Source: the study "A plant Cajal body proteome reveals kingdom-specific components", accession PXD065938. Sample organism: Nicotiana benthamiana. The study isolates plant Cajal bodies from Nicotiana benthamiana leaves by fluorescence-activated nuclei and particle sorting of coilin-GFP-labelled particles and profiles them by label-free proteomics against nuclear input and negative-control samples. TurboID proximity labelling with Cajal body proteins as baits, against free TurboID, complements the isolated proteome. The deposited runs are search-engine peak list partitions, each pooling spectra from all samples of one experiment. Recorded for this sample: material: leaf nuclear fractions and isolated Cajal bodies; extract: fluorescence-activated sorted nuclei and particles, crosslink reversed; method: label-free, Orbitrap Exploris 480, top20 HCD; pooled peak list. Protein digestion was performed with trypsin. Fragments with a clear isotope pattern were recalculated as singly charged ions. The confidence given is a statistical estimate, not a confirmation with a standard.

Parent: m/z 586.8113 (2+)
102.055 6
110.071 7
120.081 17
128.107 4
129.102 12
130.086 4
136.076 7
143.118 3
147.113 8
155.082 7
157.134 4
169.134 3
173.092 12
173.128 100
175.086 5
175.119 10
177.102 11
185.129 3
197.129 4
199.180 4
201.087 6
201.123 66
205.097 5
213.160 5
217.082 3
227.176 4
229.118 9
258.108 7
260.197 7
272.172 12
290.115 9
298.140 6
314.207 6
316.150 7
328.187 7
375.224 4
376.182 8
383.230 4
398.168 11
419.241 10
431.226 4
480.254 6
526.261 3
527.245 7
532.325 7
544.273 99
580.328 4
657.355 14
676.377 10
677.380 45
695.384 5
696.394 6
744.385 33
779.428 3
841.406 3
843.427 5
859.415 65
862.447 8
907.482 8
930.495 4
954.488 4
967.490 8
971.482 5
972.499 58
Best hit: SLLDSLPANDK (almost certain, 99%)
Elemental formula: C50H85N13O19
Precursor error: -0.4 ppm
Explained intensity: 63%
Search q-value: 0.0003
Measured neutral mass: 1171.608 Da
Residues whose order the peaks leave open: S1-L2, P7-A8, N9-D10
Peaks accounted for: 129.102 is y1-H2O, 130.086 is y1-NH3, 147.113 is y1, 173.128 is a2, 199.180 is internal LL-CO, 201.123 is b2, 227.176 is internal LL, 229.118 is internal LD, 298.140 is internal LDS-H2O, 314.207 is b3, 316.150 is internal LDS, 376.182 is y3, 398.168 is internal PAND, 526.261 is y5-H2O, 527.245 is y5-NH3, 544.273 is y5, 657.355 is y6, 744.385 is y7, 779.428 is b8-H2O, 841.406 is y8-H2O, 859.415 is y8, 954.488 is y9-H2O, 972.499 is y9